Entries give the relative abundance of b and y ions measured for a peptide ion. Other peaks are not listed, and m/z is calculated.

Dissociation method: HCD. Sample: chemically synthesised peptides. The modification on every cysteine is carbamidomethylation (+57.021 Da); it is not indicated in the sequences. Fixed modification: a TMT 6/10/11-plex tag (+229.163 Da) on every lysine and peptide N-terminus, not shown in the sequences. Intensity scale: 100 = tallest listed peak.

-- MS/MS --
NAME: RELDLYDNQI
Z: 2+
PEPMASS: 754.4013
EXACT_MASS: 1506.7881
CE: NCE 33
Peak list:
260.1605/3 (y(2)) | 428.7581/7 (b(5)(2+)) | 510.2898/7 (b(6)(2+)) | 567.8033/100 (b(7)(2+)) | 624.8247/27 (b(8)(2+)) | 688.8540/43 (b(9)(2+)) | 743.4249/23 (b(4)) | 856.5090/3 (b(5)) | 1019.5723/3 (b(6)) | 1134.5992/10 (b(7)) |
1248.6422/7 (b(8))

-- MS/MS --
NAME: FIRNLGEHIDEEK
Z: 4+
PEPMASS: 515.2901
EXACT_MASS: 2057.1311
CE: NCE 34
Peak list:
323.7155/3 (b(3)(2+)) | 376.2757/27 (y(1)) | 380.7370/1 (b(4)(2+)) | 399.5628/20 (b(8)(3+)) | 437.2574/3 (b(9)(3+)) | 465.7898/3 (b(6)(2+)) | 475.5998/52 (b(10)(3+)) | 500.2691/2 (y(6)(2+)) | 505.3183/22 (y(2)) | 518.6140/9 (b(11)(3+)) |
530.3110/67 (b(7)(2+)) | 561.6282/3 (b(12)(3+)) | 598.8405/100 (b(8)(2+)) | 634.3609/30 (y(3)) | 655.3826/4 (b(9)(2+)) | 712.8960/6 (b(10)(2+)) | 749.3879/45 (y(4)) | 777.4173/2 (b(11)(2+)) | 862.4719/3 (y(5)) | 1059.6149/4 (b(7))

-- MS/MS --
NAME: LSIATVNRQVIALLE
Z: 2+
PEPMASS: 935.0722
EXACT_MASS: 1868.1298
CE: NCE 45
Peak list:
148.0604/10 (y(1)) | 261.1445/12 (y(2)) | 343.2543/89 (b(1)) | 430.2863/100 (b(2)) | 542.8375/34 (b(8)(2+)) | 543.3704/58 (b(3)) | 606.8668/15 (b(9)(2+)) | 614.4075/57 (b(4)) | 656.4009/33 (b(10)(2+)) | 712.9430/17 (b(11)(2+)) |
715.4551/66 (b(5)) | 748.4615/14 (b(12)(2+)) | 814.5236/37 (b(6)) | 928.5665/16 (b(7)) | 941.5778/6 (y(8)) | 1084.6676/9 (b(8)) | 1154.6892/7 (y(10))

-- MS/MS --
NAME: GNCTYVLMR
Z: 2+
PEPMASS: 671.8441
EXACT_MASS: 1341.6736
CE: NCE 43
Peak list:
175.1190/100 (y(1)) | 287.1917/8 (b(1)) | 306.1594/8 (y(2)) | 401.2346/12 (b(2)) | 419.2435/10 (y(3)) | 518.3119/6 (y(4)) | 561.2653/14 (b(3)) | 662.3129/37 (b(4)) | 681.3752/4 (y(5)) | 782.4229/3 (y(6)) |
825.3763/37 (b(5)) | 924.4446/18 (b(6)) | 1037.5287/4 (b(7)) | 1056.4965/3 (y(8))

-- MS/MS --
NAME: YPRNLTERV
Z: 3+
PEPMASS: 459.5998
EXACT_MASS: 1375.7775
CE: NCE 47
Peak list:
118.0863/4 (y(1)) | 274.1874/15 (y(2)) | 323.6974/18 (b(3)(2+)) | 380.7188/18 (b(4)(2+)) | 393.2336/100 (b(1)) | 403.2299/8 (y(3)) | 437.2608/5 (b(5)(2+)) | 487.7847/3 (b(6)(2+)) | 490.2863/3 (b(2)) | 492.7829/2 (y(8)(2+)) |
504.2776/15 (y(4)) | 617.3617/5 (y(5)) | 630.3565/4 (b(8)(2+)) | 731.4046/6 (y(6))